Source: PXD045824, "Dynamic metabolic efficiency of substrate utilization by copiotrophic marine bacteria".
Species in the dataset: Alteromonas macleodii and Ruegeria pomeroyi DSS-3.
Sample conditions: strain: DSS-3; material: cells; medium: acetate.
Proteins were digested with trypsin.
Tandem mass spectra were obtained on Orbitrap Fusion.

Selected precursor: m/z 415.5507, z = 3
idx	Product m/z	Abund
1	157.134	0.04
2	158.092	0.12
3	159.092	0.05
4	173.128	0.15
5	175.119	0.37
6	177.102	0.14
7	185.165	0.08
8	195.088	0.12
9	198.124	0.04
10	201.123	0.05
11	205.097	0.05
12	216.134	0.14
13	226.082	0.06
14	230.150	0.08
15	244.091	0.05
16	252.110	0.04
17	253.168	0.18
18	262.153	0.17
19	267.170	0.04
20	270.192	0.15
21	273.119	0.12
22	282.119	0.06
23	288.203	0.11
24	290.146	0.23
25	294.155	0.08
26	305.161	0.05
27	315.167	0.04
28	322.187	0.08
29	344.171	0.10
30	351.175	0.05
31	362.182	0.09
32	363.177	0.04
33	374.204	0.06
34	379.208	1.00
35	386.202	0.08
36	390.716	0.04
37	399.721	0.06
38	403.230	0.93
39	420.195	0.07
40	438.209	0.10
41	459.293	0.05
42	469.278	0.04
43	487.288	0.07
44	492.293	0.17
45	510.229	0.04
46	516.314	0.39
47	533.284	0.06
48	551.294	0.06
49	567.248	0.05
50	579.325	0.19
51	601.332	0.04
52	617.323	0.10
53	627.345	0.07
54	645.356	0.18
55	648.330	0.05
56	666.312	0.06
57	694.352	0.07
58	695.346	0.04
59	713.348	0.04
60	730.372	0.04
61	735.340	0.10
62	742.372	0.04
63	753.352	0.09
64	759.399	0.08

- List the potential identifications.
  VGHGSIDSLGFR - firm

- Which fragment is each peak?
  y3 379.208; y1 175.119; y5 579.325; y4 492.293; y1-NH3 158.092; b8-H2O 735.340; b5 438.209; y3-NH3 362.182; b8 753.352; b3 294.155; y2 322.187; b5-H2O 420.195; y6 694.352; b6 551.294; b6-H2O 533.284; internal HGS 282.119; b4 351.175; y2-NH3 305.161; internal GHG 252.110
Likely co-fragmented peptide: SKTGINELLRD, charge 3, m/z 415.90; its peaks: b2 216.134; y2 290.146; b4 374.204; y3 403.230; b5 487.288; y4 516.314; b6 601.332; y5 645.356; b7 730.372; y6 759.399